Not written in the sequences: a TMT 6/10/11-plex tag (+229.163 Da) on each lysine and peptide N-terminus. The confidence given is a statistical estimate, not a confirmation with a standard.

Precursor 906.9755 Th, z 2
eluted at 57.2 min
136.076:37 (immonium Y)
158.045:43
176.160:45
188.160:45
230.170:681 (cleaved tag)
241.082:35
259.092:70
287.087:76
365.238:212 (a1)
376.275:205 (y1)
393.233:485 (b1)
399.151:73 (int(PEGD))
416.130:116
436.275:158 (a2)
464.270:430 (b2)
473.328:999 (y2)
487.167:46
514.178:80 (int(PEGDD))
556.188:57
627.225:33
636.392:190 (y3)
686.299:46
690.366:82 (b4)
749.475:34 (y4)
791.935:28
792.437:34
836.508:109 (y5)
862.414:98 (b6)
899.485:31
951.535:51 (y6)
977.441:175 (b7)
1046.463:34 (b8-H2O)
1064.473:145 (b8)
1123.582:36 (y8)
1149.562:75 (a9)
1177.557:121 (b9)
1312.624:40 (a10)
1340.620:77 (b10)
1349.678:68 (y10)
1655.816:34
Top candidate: YAPEGDDSLYPK
Posterior probability: 99%
Elemental formula: C77[13C]8H127N15[15N]2O26
Bonds covered: 9 of 11
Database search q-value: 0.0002
Protein match: Glutathione S transferase E11, isoform A (GstE11, Q7JVZ8)
Position in protein: 80-91
Measured neutral mass: 1811.936 Da
Stretches of unproven order: P3-E4, G5-D6

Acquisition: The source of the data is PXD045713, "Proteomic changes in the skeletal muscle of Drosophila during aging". Derived from Drosophila melanogaster. Recorded for this sample: run type: fraction series; strain: w1118; material: thorax (skeletal muscle), male; mixed conditions: age 1 week and 8 weeks; fraction: 8. The proteins were cleaved with trypsin. How were the spectra acquired? On Orbitrap Fusion, using HCD.